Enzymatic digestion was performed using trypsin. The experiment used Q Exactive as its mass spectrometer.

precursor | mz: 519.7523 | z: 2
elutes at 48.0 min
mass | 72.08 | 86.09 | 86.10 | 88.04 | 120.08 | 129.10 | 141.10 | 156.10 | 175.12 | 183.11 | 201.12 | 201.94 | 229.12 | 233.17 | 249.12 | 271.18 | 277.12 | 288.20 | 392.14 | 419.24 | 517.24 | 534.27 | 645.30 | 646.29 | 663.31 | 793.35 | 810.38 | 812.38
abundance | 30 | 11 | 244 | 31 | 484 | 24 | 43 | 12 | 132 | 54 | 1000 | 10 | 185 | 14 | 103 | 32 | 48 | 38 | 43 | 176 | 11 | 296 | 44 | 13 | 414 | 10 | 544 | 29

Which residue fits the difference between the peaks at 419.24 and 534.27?
Subtraction gives 115.03, which matches the residue mass of aspartate (D) (115.03).

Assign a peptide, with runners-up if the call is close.
DLFEDMIR
Probability correct: 0.99

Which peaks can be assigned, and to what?
y1: 175.12
y2: 288.20
y3: 419.24
y4: 534.27
y5: 663.31
y6: 810.38
b2: 229.12
y2-NH3: 271.18
y4-NH3: 517.24
y5-H2O: 645.30
a1: 88.04
a2: 201.12
internal FE-CO: 249.12
internal FE: 277.12
internal FED: 392.14
imm(L/I): 86.10
imm(F): 120.08

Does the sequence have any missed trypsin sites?
None.

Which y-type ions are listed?
y1, y2, y3, y4, y5 and y6.